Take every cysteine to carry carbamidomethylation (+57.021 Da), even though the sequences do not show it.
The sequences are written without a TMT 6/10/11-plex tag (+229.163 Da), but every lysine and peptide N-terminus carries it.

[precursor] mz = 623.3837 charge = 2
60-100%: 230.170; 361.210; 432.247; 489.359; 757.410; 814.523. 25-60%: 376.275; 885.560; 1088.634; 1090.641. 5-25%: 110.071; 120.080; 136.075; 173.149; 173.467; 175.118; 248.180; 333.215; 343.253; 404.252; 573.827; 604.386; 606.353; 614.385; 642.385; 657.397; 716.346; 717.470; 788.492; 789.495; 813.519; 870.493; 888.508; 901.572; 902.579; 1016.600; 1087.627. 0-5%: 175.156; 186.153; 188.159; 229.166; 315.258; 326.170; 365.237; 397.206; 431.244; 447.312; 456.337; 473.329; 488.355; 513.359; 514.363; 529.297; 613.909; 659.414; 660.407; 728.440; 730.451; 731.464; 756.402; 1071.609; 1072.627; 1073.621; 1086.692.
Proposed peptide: MAPLDIK
ID confidence: very strong
Lower-ranked matches: none close
Modifications: only the fixed ones
Molecular formula: C51[13C]8H102N10[15N]2O14S
Theoretical neutral mass: 1244.7568 Da
Error: -3.2 ppm
Cleavages seen: 6 of 6
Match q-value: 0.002
Protein match: Pyrroloquinoline quinone-dependent pyranose dehydrogenase beta-propeller domain-containing protein (CTHT_0041120, G0SA61)
Protein positions: 371-377
Protein's organism: Chaetomium thermophilum
Peptide ends: one end was not made by the enzyme
Order taken from the database: none
Peaks accounted for: cleaved tag 230.170, internal-PLD 326.170, a1 333.215, b1 361.210, y1 376.275, internal-APLD 397.206, a2 404.252, b2 432.247, y2 489.359, b3 529.297, y3 604.386, p-18^2 614.385, b4 642.385, y4 717.470, b5 757.410, y5 814.523, b6 870.493, y6 885.560

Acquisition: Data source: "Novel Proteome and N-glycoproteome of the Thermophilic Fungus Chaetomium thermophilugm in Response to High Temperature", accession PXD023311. Sample: Thermochaetoides thermophila. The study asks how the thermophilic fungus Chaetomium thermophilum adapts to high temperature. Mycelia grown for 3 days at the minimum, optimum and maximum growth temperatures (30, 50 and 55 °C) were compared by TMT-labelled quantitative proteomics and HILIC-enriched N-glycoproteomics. Conditions of this sample: strain: CGMCC 3.17990; material: mycelium; medium: CCM medium; time: 3 days growth; temperature: 30, 50 and 55 °C mixed in one TMT set; fraction: 11. Proteolytic enzyme: trypsin. Setup: Q Exactive Plus, HCD.